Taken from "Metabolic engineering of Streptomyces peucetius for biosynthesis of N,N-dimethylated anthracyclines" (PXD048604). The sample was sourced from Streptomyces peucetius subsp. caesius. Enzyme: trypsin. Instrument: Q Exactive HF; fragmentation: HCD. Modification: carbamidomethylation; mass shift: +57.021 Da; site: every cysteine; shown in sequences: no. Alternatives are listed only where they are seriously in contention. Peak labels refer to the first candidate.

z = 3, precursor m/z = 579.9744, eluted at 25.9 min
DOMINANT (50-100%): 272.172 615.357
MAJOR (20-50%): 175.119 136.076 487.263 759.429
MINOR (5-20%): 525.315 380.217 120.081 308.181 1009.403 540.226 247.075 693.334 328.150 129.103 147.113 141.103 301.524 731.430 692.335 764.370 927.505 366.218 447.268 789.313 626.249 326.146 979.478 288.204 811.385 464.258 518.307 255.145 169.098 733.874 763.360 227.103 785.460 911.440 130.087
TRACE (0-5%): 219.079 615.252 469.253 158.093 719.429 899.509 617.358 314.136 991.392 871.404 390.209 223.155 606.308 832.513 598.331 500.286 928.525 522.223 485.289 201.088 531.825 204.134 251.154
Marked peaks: 175.119 (y1); 272.172 (y2); 811.385 (y7); 979.478 (y9); 525.315 (b5); 759.429 (b7); 380.217 (b7++); 927.505 (b9); 464.258 (b9++); 733.874 (b14++); 158.093 (y1-NH3); 255.145 (y2-NH3); 731.430 (a7); 314.136 (internal TPD); 328.150 (internal PET)
Putative IDs: {"SRIPAPHPAPETPDPR": "90%"}
PTMs: none; Intensity explained: 38%; Bonds covered: 5 of 15; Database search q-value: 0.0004; Order taken from the database: S1-A5, P6-H7, P8-A9, P10-D14
Probably co-isolated: GTHSGADYYGIPASGRK (3+, m/z 579.62): 147.113 (y1); 447.268 (y4); 518.307 (y5); 615.357 (y6); 626.249 (b7); 785.460 (y8); 789.313 (b8); 1009.403 (b10)